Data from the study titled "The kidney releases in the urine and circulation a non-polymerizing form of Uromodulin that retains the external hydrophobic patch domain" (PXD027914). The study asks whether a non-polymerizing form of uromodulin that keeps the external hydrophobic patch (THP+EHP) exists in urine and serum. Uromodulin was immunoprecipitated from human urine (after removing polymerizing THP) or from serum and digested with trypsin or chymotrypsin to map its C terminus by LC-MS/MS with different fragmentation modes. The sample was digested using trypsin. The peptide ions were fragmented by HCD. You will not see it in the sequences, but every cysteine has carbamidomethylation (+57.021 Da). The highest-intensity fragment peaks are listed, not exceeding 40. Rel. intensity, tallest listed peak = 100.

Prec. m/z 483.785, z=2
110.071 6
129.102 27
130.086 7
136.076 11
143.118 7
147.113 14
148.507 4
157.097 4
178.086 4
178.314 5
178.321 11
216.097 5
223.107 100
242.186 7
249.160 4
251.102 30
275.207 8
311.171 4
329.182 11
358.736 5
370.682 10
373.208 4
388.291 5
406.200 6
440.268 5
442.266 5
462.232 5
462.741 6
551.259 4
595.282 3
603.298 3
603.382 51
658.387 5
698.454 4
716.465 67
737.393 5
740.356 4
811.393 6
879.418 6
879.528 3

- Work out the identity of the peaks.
  m/z 147.113: y1
m/z 275.207: y2
m/z 388.291: y3
m/z 603.382: y5
m/z 716.465: y6
m/z 358.736: y6 2+
m/z 879.528: y7
m/z 440.268: y7 2+
m/z 251.102: b2
m/z 129.102: y1-H2O
m/z 130.086: y1-NH3
m/z 698.454: y6-H2O
m/z 223.107: a2
m/z 216.097: int SQ
m/z 242.186: int LK
m/z 311.171: int ISQ-H2O
m/z 329.182: int ISQ
m/z 442.266: int ISQL
m/z 136.076: imm. Y

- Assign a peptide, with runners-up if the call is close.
  SYISQLKK (0.99)

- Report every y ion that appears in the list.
  y1, y2, y3, y5, y6 and y7.

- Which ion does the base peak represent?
  Peak at m/z 223.107, assigned a2: the first 2 residues (SY), charge 1+, minus CO.

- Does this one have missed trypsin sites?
  Missed after K7; count 1.

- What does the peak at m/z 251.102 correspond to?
  m/z 251.102, ion b2, the first 2 residues (SY), charge 1+.